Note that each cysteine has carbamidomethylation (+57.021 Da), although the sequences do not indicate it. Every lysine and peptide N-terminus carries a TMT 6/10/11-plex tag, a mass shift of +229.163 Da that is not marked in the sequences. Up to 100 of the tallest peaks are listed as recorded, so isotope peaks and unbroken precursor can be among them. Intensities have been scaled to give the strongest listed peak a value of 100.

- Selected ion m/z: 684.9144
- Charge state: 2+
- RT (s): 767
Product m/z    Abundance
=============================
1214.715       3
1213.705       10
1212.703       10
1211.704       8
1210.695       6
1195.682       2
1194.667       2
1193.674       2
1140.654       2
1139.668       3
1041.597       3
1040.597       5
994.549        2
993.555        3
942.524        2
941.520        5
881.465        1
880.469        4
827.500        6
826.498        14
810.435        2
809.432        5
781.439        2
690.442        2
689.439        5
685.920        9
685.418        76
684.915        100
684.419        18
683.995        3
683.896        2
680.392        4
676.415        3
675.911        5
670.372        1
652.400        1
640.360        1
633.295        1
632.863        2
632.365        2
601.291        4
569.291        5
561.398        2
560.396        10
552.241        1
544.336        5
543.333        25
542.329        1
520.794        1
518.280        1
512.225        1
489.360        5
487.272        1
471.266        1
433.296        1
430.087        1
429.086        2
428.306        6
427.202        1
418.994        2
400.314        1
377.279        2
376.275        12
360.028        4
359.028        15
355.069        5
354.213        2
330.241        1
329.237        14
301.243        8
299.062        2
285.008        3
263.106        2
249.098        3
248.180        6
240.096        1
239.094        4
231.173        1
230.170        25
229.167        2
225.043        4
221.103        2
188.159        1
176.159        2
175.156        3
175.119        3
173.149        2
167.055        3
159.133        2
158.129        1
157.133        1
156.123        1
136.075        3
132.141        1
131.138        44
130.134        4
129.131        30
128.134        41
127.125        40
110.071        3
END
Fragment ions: 684.915 is p(2+), 685.418 is p(2+)+i, 131.138 is reporter ion, 128.134 is reporter ion, 127.125 is reporter ion, 129.131 is reporter ion, 543.333 is b3, 230.170 is tag ion, 826.498 is y5, 329.237 is b1, 376.275 is y1, 560.396 is y3, 685.920 is p(2+)+2i, 301.243 is a1, 827.500 is y5+i, 428.306 is b2, 544.336 is b3+i, 489.360 is y2, 809.432 is b5, 1040.597 is y7, 941.520 is y6, 675.911 is p-H2O(2+), 689.439 is y4, 880.469 is b6, 130.134 is reporter ion, 680.392 is b4, 110.071 is immonium H, 993.555 is b7, 676.415 is p-H2O(2+)+i, 1041.597 is y7+i, 561.398 is y3+i, 810.435 is b5+i, 942.524 is y6+i, 690.442 is y4+i, 781.439 is a5, 377.279 is y1+i, 330.241 is b1+i, 231.173 is tag ion+i, 881.465 is b6+i, 400.314 is a2, 652.400 is a4, 520.794 is y7(2+), 132.141 is reporter ion+i, 471.266 is y6(2+)
Ranking:
1) VVDHEALK (confidence 99%)
Mods: only the fixed ones; Monoisotopic mass: 1367.8178 Da; Error: -2.6 ppm; Share of listed intensity explained: 76%; Bonds covered: 7 of 7; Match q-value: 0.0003; Source protein: Large ribosomal subunit protein uL15 (rplO, A0A222ETG0); Location: 95-102; Taxon: Qipengyuania flava; Observed mass: 1367.814 Da

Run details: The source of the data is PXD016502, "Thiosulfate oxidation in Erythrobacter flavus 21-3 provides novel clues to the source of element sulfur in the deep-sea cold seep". The sample material stems from Qipengyuania flava. Sample details: strain: 21-3; genome: CP032228; material: cells; genotype: wild type; medium: 2216E marine broth in artificial seawater. Digestion was done with trypsin. Precursors were fragmented using HCD; instrument: Q Exactive Plus.